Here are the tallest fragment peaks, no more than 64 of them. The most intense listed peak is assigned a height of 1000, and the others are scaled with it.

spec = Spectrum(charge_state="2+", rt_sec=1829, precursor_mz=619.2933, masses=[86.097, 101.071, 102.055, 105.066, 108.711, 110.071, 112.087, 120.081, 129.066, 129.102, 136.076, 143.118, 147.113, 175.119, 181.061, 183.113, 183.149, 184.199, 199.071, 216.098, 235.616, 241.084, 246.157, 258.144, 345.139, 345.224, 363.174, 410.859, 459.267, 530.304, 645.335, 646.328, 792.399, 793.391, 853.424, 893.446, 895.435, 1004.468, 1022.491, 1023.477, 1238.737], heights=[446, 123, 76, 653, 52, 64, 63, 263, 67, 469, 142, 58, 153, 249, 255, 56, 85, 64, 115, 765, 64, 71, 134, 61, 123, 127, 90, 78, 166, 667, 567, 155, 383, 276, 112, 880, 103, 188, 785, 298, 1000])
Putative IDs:
* SQETFDANVAR: 0.99
Modifications: none
Molecular formula: C51H80N16O20
Bonds covered: 9 of 10
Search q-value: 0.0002
Source protein: Large ribosomal subunit protein eL13 (RPL13, O59931)
Position in protein: 105-115
Measured neutral mass: 1236.572 Da
Residues the ladder does not order: S1-Q2
Annotated peaks: 893.45 y8, 1022.49 y9, 216.10 b2, 530.30 y5, 645.34 y6, 792.40 y7, 120.08 immonium F, 175.12 y1, 459.27 y4, 246.16 y2, 345.22 y3, 101.07 immonium Q, 345.14 b3, 199.07 b2-NH3, 102.06 immonium E, 112.09 immonium R-NH3

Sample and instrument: Taxonomy: Candida albicans. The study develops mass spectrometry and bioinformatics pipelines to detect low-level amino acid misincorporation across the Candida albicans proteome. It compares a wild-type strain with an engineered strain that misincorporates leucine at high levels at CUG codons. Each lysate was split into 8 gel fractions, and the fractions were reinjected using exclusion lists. Recorded for this sample: strain: T0; genotype: wild type; material: cells; medium: YPD; time: exponential phase (OD 1.0-1.5). Proteins were digested with trypsin. Instrument = Q Exactive.